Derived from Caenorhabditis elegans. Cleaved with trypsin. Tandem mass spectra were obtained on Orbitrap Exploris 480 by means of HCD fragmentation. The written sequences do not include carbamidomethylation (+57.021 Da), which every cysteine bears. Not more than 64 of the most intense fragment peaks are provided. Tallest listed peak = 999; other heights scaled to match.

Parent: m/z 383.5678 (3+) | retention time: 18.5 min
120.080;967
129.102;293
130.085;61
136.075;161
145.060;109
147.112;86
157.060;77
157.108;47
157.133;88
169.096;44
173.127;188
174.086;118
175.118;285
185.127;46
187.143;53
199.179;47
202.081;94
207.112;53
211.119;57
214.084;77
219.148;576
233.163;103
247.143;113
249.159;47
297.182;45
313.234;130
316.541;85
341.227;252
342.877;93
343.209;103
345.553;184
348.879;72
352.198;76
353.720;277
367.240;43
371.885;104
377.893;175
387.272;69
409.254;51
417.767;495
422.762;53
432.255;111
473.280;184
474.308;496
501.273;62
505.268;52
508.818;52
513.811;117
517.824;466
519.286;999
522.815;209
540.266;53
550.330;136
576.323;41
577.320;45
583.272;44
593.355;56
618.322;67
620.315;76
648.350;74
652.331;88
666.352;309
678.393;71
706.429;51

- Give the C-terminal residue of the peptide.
  It is arginine (R).

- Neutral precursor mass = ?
  The value is 1147.682 Da, the product of (m/z − 1.00728) and 3.

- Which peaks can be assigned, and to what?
  175.118 y1 +R; 297.182 y4²⁺ +YVR; 706.429 y5 +L; 353.720 y5²⁺; 417.767 y6²⁺ +K; 474.308 y7²⁺ +I; 316.541 y7³⁺; 517.824 y8²⁺ +S; 345.553 y8³⁺; 202.081 b2 +NS; 157.108 y1-H2O; 576.323 y4-NH3; 409.254 y6-NH3²⁺; 508.818 y8-H2O²⁺; 174.086 a2; 377.893 precursor-NH3³⁺; 136.075 Y immonium

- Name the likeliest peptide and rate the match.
  NSIKLYVRR
How sure: 0.99